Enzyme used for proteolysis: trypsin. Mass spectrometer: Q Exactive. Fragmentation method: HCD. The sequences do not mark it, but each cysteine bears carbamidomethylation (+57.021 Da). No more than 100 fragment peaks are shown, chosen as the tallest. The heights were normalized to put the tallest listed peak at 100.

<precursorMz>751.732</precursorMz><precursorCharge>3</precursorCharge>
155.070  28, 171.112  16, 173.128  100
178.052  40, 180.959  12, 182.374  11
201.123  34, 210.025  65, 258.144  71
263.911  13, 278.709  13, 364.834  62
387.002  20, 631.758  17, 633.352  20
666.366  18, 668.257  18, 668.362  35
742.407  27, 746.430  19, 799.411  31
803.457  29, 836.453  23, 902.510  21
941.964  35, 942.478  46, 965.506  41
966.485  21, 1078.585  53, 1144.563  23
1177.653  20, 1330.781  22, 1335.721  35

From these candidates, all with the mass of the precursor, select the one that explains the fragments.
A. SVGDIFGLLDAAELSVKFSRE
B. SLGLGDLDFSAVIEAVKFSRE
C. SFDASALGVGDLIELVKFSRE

B fits best. Match counts for b and y ions: 2 for A, 10 for B and 1 for C.

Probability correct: 0.99
Peaks accounted for: 171.112 [int(LG)], 173.128 [a2], 201.123 [b2], 258.144 [b3], 668.362 [y12^2], 799.411 [y14^2], 836.453 [y7], 941.964 [y17^2], 965.506 [y8], 1078.585 [y9], 1177.653 [y10], 1335.721 [y12]